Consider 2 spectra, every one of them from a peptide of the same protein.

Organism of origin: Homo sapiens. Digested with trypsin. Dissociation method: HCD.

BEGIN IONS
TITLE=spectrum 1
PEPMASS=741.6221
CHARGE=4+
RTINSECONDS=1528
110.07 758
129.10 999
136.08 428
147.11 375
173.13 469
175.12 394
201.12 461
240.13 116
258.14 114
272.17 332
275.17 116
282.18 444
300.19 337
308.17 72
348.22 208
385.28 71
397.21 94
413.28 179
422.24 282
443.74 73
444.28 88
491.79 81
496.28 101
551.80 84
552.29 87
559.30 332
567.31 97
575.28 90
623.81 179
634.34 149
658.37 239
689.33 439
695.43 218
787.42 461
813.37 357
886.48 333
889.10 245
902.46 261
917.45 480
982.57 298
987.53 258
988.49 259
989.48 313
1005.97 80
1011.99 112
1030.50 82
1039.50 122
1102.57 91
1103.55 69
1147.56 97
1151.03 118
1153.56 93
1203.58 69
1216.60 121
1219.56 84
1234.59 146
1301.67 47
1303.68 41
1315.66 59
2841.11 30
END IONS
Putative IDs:
#1 LSVLIHNSDEHKDIQSC[+57.0215]TVEVHFQK, 99%
Peak labels: immonium H (110.07) | y1-H2O (129.10) | y1 (147.11) | a2 (173.13) | b2 (201.12) | y2-NH3 (258.14) | y2 (275.17) | b3-H2O (282.18) | b3 (300.19) | a4 (385.28) | b4 (413.28) | y3 (422.24) | y7(2+) (443.74) | y4 (559.30) | y5 (658.37) | y6 (787.42) | y20(3+) (813.37) | y7 (886.48) | y8 (987.53) | precursor(3+) (988.49) | b18-H2O(2+) (1030.50) | b18(2+) (1039.50) | y9 (1147.56) | y19(2+) (1151.03) | b20(2+) (1153.56) | y20(2+) (1219.56) | y10 (1234.59)

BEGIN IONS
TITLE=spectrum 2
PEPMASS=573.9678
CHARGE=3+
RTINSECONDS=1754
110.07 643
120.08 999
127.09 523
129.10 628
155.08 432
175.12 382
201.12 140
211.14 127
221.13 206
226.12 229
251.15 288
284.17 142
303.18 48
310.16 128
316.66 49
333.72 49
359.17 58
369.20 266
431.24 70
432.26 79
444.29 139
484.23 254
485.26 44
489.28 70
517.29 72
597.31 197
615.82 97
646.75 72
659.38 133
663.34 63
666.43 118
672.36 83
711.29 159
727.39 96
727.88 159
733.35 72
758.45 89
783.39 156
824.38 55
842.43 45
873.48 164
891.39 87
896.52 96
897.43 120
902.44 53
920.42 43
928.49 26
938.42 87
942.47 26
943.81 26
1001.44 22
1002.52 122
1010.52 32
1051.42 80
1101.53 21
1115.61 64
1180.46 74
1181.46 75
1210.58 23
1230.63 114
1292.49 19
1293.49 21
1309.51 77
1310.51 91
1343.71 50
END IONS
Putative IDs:
#1 FTQLDLEDVQVREK, 99%
Peak labels: immonium F (120.08) | y1-H2O (129.10) | a2 (221.13) | b3-H2O (359.17) | y3 (432.26) | y10(2+) (615.82) | y5 (659.38) | y11(2+) (672.36) | y12-H2O(2+) (727.39) | y12-NH3(2+) (727.88) | y6 (758.45) | y7 (873.48) | y8 (1002.52) | y9 (1115.61) | y10 (1230.63) | y11 (1343.71)

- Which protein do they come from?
  Structural maintenance of chromosomes protein 4 (SMC4, Q9NTJ3).

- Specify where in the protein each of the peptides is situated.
  LSVLIHNSDEHKDIQSCTVEVHFQK (142-166), FTQLDLEDVQVREK (390-403).

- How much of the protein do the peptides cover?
  39 of the 1288 residues, or 3%.